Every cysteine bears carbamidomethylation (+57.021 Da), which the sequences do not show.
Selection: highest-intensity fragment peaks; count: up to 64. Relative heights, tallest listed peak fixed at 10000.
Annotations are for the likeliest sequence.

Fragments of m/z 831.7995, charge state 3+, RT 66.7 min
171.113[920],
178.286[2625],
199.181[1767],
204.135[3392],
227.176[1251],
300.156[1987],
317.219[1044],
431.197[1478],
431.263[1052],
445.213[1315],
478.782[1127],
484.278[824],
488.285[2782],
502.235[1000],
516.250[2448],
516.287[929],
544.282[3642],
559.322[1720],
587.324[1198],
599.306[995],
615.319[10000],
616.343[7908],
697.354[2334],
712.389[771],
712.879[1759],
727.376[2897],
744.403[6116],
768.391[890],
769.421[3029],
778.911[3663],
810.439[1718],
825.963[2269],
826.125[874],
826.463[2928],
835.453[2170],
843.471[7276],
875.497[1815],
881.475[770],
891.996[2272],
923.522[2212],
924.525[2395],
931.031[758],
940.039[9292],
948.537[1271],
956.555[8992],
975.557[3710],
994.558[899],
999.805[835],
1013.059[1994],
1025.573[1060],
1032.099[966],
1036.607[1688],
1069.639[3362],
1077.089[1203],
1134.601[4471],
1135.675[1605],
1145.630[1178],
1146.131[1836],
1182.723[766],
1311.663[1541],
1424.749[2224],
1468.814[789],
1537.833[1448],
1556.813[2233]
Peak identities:
y2+	204.135
y3+	317.219
y4+	431.263
y5+	488.285
y6+	559.322
y7+	616.343
y8+	744.403
y9+	843.471
y10+	956.555
y10++	478.782
y11+	1069.639
y12+	1182.723
y15+	1468.814
y19++	940.039
y20++	975.557
y21++	1032.099
b2+	171.113
b3+	300.156
b4+	431.197
b5+	544.282
b6+	615.319
b9+	924.525
b10+	1025.573
b13+	1311.663
b14+	1424.749
b15+	1537.833
y8-NH3+	727.376
y19-H2O++	931.031
a5+	516.287
a6+	587.324
p-NH3+++	826.125
LI-CO internal	199.181
LI internal	227.176
AEML internal	445.213
Peptide: VAEMLAPVLTGNDLILVQGAGNIGK 99%
Mods: none
Intensity explained: 64%
Bonds covered: 18 of 24
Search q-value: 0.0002
From protein: UDP-N-acetylmuramate--L-alanine ligase (murC, P65471)
Observed mass: 2492.377 Da
Residues the ladder does not order: V1-A2, P7-L9, G11-D13, G24-K25

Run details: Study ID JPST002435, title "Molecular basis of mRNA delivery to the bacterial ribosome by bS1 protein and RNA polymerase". Species of origin: Escherichia coli. Recorded for this sample: fraction: peptide SEC fraction 6. The sample was digested using trypsin. Acquisition: HCD on Orbitrap Fusion Lumos.